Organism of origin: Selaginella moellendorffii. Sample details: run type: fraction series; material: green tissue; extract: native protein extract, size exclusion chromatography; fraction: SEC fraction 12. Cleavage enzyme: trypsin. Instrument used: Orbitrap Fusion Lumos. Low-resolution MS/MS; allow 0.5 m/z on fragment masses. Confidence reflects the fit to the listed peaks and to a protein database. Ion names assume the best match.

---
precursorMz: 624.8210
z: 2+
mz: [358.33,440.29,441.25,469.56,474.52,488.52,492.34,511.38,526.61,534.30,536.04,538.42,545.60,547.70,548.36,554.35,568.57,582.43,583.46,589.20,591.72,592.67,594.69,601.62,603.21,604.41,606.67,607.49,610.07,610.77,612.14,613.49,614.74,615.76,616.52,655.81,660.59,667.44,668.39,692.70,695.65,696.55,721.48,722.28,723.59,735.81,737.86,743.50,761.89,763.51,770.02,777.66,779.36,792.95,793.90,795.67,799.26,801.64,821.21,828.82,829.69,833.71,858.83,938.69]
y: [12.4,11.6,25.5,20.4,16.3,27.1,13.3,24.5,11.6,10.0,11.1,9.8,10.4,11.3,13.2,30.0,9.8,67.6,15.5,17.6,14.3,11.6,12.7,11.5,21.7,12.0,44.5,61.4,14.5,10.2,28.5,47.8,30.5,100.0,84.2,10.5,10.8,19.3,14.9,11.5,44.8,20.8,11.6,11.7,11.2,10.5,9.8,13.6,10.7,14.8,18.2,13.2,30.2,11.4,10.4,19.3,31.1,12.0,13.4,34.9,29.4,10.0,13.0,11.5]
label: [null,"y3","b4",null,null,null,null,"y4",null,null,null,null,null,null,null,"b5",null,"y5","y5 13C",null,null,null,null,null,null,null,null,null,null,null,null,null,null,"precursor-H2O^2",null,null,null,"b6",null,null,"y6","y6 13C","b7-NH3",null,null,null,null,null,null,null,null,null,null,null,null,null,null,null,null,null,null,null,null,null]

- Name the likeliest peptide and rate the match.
  (pyro)-QAEEIIAAQHR
Confidence in the match: probable

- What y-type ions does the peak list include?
  y3, y4, y5 and y6.